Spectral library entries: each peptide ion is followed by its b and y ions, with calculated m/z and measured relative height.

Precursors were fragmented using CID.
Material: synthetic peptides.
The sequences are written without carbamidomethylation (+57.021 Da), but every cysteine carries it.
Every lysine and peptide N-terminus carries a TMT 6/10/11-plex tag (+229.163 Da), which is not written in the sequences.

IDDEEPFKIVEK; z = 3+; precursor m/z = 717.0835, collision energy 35
	788.971[100.0] = y(9)(2+)
	659.929[88.8] = y(7)(2+)
	573.308[66.3] = b(3)
	831.393[51.7] = b(5)
	773.432[39.3] = b(9)(2+)
	903.998[37.1] = y(11)(2+)
	887.487[33.7] = b(11)(2+)
	458.281[30.3] = b(2)
	604.387[30.3] = y(3)
	846.485[29.2] = y(10)(2+)
	376.276[23.6] = y(1)
	505.318[22.5] = y(2)
	702.351[20.2] = b(4)
	724.450[18.0] = y(8)(2+)
	822.966[16.9] = b(10)(2+)
	343.254[7.9] = b(1)
	1075.515[5.6] = b(7)
	1074.729[3.4] = y(5)
	611.402[2.2] = y(6)(2+)
	1318.850[2.2] = y(7)
	716.890[1.1] = b(8)(2+)
	928.446[1.1] = b(6)
	1221.797[1.1] = y(6)

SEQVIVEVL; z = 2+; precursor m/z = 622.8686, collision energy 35
	572.365[100.0] = y(5)
	1014.567[100.0] = b(7)
	885.524[77.8] = b(6)
	786.456[55.5] = b(5)
	231.170[22.2] = y(2)
	360.213[22.2] = y(3)
	459.281[22.2] = y(4)
	673.372[22.2] = b(4)

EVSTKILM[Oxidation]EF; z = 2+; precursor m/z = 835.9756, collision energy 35
	753.436[100.0] = b(9)(2+)
	688.915[97.0] = b(8)(2+)
	615.397[55.0] = b(7)(2+)
	442.164[38.0] = y(3)
	656.873[30.0] = y(9)(2+)
	558.855[29.0] = b(6)(2+)
	502.313[16.0] = b(5)(2+)
	545.313[16.0] = b(3)
	359.213[15.0] = b(1)
	458.281[10.0] = b(2)
	1229.787[8.0] = b(7)
	1116.703[7.0] = b(6)
	1312.738[7.0] = y(9)
	1213.670[6.0] = y(8)
	1003.619[5.0] = b(5)
	646.361[4.0] = b(4)
	1126.638[4.0] = y(7)
	1025.590[3.0] = y(6)
	513.299[2.0] = y(6)(2+)
	555.248[2.0] = y(4)
	668.332[1.0] = y(5)

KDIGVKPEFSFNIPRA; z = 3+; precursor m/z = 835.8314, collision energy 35
	902.520[100.0] = y(14)(2+)
	664.947[98.8] = b(6)(2+)
	804.436[85.0] = y(7)
	702.455[71.2] = b(2)
	1177.600[62.5] = y(10)
	1025.601[53.8] = b(12)(2+)
	777.995[50.0] = b(8)(2+)
	767.933[38.8] = y(11)(2+)
	817.467[35.0] = y(12)(2+)
	815.539[25.0] = b(3)
	951.505[23.7] = y(8)
	587.428[20.0] = b(1)
	1082.143[20.0] = b(13)(2+)
	717.404[16.3] = y(6)
	960.033[16.3] = y(15)(2+)
	971.629[13.8] = b(5)
	343.209[11.3] = y(3)
	351.731[10.0] = b(2)(2+)
	570.336[8.8] = y(5)
	851.529[8.8] = b(9)(2+)
	895.045[8.8] = b(10)(2+)
	456.293[7.5] = y(4)
	713.473[7.5] = b(7)(2+)
	872.561[7.5] = b(4)
	1208.720[7.5] = b(15)(2+)
	1130.669[6.2] = b(14)(2+)
	1328.887[6.2] = b(6)
	486.318[5.0] = b(5)(2+)
	845.978[5.0] = y(13)(2+)
	1080.547[5.0] = y(9)
	1534.858[5.0] = y(11)
	436.784[3.8] = b(4)(2+)
	589.304[3.8] = y(10)(2+)
	968.579[3.8] = b(11)(2+)
	408.273[2.5] = b(3)(2+)
	1804.032[2.5] = y(14)
	359.206[1.3] = y(6)(2+)
	402.722[1.3] = y(7)(2+)
	540.777[1.3] = y(9)(2+)
	1690.948[1.3] = y(13)

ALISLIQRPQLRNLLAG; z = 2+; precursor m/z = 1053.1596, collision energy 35
	981.584[100.0] = y(9)
	1015.644[80.5] = b(16)(2+)
	727.492[46.3] = b(5)
	527.375[45.1] = b(3)
	923.583[43.9] = b(14)(2+)
	614.407[39.0] = b(4)
	867.041[39.0] = b(13)(2+)
	810.020[36.6] = b(12)(2+)
	1124.735[36.6] = b(8)
	414.291[35.4] = b(2)
	840.576[35.4] = b(6)
	980.125[34.2] = b(15)(2+)
	968.634[25.6] = b(7)
	903.060[23.2] = y(16)(2+)
	756.473[12.2] = y(7)
	1137.685[11.0] = y(10)
	675.427[9.8] = b(10)(2+)
	789.976[9.8] = y(14)(2+)
	846.518[9.8] = y(15)(2+)
	301.207[7.3] = b(1)
	731.969[7.3] = b(11)(2+)
	746.460[7.3] = y(13)(2+)
	633.375[6.1] = y(11)(2+)
	1378.828[6.1] = y(12)
	1462.931[6.1] = b(11)
	1578.944[6.1] = y(14)
	569.346[3.7] = y(10)(2+)
	643.389[3.7] = y(6)
	1265.744[3.7] = y(11)
	1349.847[3.7] = b(10)
	1692.028[3.7] = y(15)
	442.769[2.4] = y(8)(2+)
	562.871[2.4] = b(8)(2+)
	884.531[2.4] = y(8)
	1491.912[2.4] = y(13)
	1221.788[1.2] = b(9)
	1619.032[1.2] = b(12)

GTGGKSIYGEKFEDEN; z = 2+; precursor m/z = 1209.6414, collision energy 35
	1079.093[100.0] = b(14)(2+)
	1021.580[19.0] = b(13)(2+)
	1143.615[18.0] = b(15)(2+)
	883.524[8.0] = b(11)(2+)
	1408.784[7.0] = b(10)
	957.059[6.0] = b(12)(2+)
	1059.656[6.0] = b(7)
	859.540[5.0] = b(5)
	1010.499[4.0] = y(6)
	1222.720[4.0] = b(8)
	946.572[3.0] = b(6)
	1359.627[3.0] = y(9)
	1066.549[2.0] = y(15)(2+)
	1279.741[2.0] = b(9)
	1196.563[1.0] = y(8)
	1559.743[1.0] = y(11)

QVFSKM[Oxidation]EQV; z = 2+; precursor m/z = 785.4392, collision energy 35
	726.900[100.0] = b(8)(2+)
	662.870[76.0] = b(7)(2+)
	358.229[37.0] = b(1)
	457.297[30.0] = b(2)
	1113.581[26.0] = y(7)
	604.366[24.0] = b(3)
	524.831[19.0] = b(5)(2+)
	1212.650[19.0] = y(8)
	966.513[18.0] = y(6)
	598.349[15.0] = b(6)(2+)
	691.398[12.0] = b(4)
	879.481[7.0] = y(5)
	1048.656[6.0] = b(5)
	1324.734[3.0] = b(7)
	522.223[2.0] = y(4)
	606.828[2.0] = y(8)(2+)
	1195.691[2.0] = b(6)

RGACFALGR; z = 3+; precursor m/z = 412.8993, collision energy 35
	531.789[100.0] = b(8)(2+)
	503.279[77.0] = b(7)(2+)
	446.737[69.0] = b(6)(2+)
	397.703[59.0] = y(7)(2+)
	345.224[58.0] = y(3)
	416.262[56.0] = y(4)
	563.330[51.0] = y(5)
	337.684[25.0] = b(4)(2+)
	175.119[23.0] = y(1)
	232.140[20.0] = y(2)
	514.330[16.0] = b(3)
	426.213[12.0] = y(8)(2+)
	257.669[9.0] = b(3)(2+)
	193.639[8.0] = b(1)(2+)
	208.634[8.0] = y(4)(2+)
	892.466[8.0] = b(6)
	222.150[6.0] = b(2)(2+)
	173.116[5.0] = y(3)(2+)
	362.184[5.0] = y(6)(2+)
	723.361[5.0] = y(6)
	851.419[5.0] = y(8)
	386.271[4.0] = b(1)
	282.169[3.0] = y(5)(2+)
	794.398[3.0] = y(7)
	821.429[3.0] = b(5)
	674.361[2.0] = b(4)
	443.293[1.0] = b(2)

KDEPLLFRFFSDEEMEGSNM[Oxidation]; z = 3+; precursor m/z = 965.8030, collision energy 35
	1236.630[100.0] = b(16)(2+)
	1106.588[63.0] = b(14)(2+)
	1172.108[54.8] = b(15)(2+)
	977.546[49.3] = b(12)(2+)
	876.516[45.2] = b(10)(2+)
	1308.656[27.4] = b(18)(2+)
	920.032[24.7] = b(11)(2+)
	702.455[17.8] = b(2)
	1365.678[17.8] = b(19)(2+)
	1041.635[16.4] = b(5)
	1265.140[16.4] = b(17)(2+)
	351.731[15.1] = b(2)(2+)
	729.448[13.7] = b(8)(2+)
	831.498[9.6] = b(3)
	928.550[9.6] = b(4)
	942.318[9.6] = y(8)
	802.982[8.2] = b(9)(2+)
	416.252[6.8] = b(3)(2+)
	684.233[6.8] = y(6)
	521.321[5.5] = b(5)(2+)
	553.192[5.5] = y(5)
	577.863[5.5] = b(6)(2+)
	871.345[5.5] = y(14)(2+)
	424.150[4.1] = y(4)
	651.397[4.1] = b(7)(2+)
	797.811[4.1] = y(13)(2+)
	813.275[4.1] = y(7)
	1032.956[2.7] = y(17)(2+)
	1057.345[2.7] = y(9)
	1144.377[2.7] = y(10)
	1154.719[2.7] = b(6)
	1291.445[2.7] = y(11)
	280.096[1.4] = y(2)
	367.128[1.4] = y(3)
	587.428[1.4] = b(1)
	1301.787[1.4] = b(7)

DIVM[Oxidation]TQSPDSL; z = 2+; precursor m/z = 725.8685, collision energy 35
	933.491[100.0] = b(6)
	518.246[85.0] = y(5)
	1020.523[58.0] = b(7)
	431.214[33.0] = y(4)
	704.385[21.0] = b(4)
	557.350[15.0] = b(3)
	747.352[12.0] = y(7)
	646.304[11.0] = y(6)
	894.387[11.0] = y(8)
	805.433[6.0] = b(5)
	458.281[3.0] = b(2)
	993.456[3.0] = y(9)
	1232.603[2.0] = b(9)
	345.197[1.0] = b(1)

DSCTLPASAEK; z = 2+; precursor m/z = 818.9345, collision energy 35
	831.477[100.0] = y(6)
	806.392[48.0] = b(5)
	693.307[36.0] = b(4)
	376.276[23.0] = y(1)
	663.387[18.0] = y(4)
	944.561[15.0] = y(7)
	345.197[12.0] = b(1)
	1292.672[12.0] = y(10)
	576.355[11.0] = y(3)
	592.260[11.0] = b(3)
	1045.609[11.0] = y(8)
	1261.593[11.0] = b(10)
	505.318[10.0] = y(2)
	734.425[10.0] = y(5)
	974.481[8.0] = b(7)
	432.229[5.0] = b(2)
	1061.513[5.0] = b(8)
	1205.640[5.0] = y(9)
	1132.551[4.0] = b(9)
	903.444[3.0] = b(6)
	603.323[1.0] = y(9)(2+)
	646.840[1.0] = y(10)(2+)

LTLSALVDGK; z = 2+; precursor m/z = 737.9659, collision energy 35
	433.297[100.0] = y(2)
	1042.635[89.0] = b(8)
	715.455[27.0] = b(5)
	918.546[26.0] = y(7)
	828.539[25.0] = b(6)
	1132.677[25.0] = y(9)
	548.324[20.0] = y(3)
	647.393[20.0] = y(4)
	927.608[19.0] = b(7)
	557.386[14.0] = b(3)
	644.418[14.0] = b(4)
	760.477[14.0] = y(5)
	444.302[13.0] = b(2)
	831.514[13.0] = y(6)
	343.254[12.0] = b(1)
	1031.630[12.0] = y(8)
	376.276[3.0] = y(1)
	1099.656[2.0] = b(9)
	416.260[1.0] = y(6)(2+)

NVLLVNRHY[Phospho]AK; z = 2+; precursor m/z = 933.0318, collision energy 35
	669.450[100.0] = b(4)
	827.401[78.0] = y(4)
	556.366[77.0] = b(3)
	768.518[77.0] = b(5)
	745.398[70.0] = b(10)(2+)
	1097.545[64.0] = y(6)
	1038.662[63.0] = b(7)
	376.276[62.0] = y(1)
	443.282[61.0] = b(2)
	690.343[57.0] = y(3)
	882.561[56.0] = b(6)
	761.429[44.0] = y(10)(2+)
	1196.614[42.0] = y(7)
	983.503[41.0] = y(5)
	344.213[38.0] = b(1)
	1175.721[38.0] = b(8)
	1309.698[37.0] = y(8)
	1489.788[35.0] = b(10)
	1422.782[30.0] = y(9)
	447.313[27.0] = y(2)
	711.895[25.0] = y(9)(2+)
	709.879[18.0] = b(9)(2+)
	655.353[17.0] = y(8)(2+)
	1418.751[15.0] = b(9)
	588.364[13.0] = b(8)(2+)
	1521.850[12.0] = y(10)
	492.255[9.0] = y(5)(2+)
	598.811[7.0] = y(7)(2+)
	549.276[4.0] = y(6)(2+)